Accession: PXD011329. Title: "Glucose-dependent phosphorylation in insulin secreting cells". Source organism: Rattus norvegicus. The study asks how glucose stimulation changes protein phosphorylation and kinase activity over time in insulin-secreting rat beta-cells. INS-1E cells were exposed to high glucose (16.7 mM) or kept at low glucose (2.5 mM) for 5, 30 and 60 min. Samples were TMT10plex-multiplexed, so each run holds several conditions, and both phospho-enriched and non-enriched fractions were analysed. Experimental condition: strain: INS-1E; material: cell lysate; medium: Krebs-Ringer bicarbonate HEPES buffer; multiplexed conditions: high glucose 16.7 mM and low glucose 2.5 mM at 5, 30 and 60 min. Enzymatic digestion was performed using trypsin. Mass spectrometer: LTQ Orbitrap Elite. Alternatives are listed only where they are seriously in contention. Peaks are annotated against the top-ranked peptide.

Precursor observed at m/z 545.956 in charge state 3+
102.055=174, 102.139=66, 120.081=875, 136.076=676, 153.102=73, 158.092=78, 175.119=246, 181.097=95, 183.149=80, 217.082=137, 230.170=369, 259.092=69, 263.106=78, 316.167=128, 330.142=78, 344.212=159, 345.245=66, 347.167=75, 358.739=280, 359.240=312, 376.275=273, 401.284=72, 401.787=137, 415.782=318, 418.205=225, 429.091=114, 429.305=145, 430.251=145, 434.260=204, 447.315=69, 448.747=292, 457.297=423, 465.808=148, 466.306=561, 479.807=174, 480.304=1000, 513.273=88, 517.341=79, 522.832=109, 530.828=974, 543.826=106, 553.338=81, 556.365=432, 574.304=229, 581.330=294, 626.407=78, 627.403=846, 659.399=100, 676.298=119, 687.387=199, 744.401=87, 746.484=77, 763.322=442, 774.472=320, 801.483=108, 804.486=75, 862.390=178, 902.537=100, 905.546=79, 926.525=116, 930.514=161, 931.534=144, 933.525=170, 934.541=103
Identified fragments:
175.12  y1
347.17  y3
418.21  y4
763.32  y7
862.39  y8
344.21  b1
457.30  b2
556.37  b3
627.40  b4
774.47  b5
158.09  y1-NH3
330.14  y3-NH3
429.31  a2
102.06  imm E
120.08  imm F
230.17  tag ion
Putative peptide: (tmt)-NLVAFVSEEAGDR (prob. 99%)
Mods: a TMT 6/10/11-plex tag on the N-terminus | Elemental formula: C68[13C]4H115N18[15N]O24 | Calculated monoisotopic mass: 1634.8467 Da | Matched intensity: 35% | Cleavages seen: 9 of 12 | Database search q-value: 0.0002 | Neutral mass: 1634.846 Da | Order not fixed by the main ion series: S7-E9, G11-D12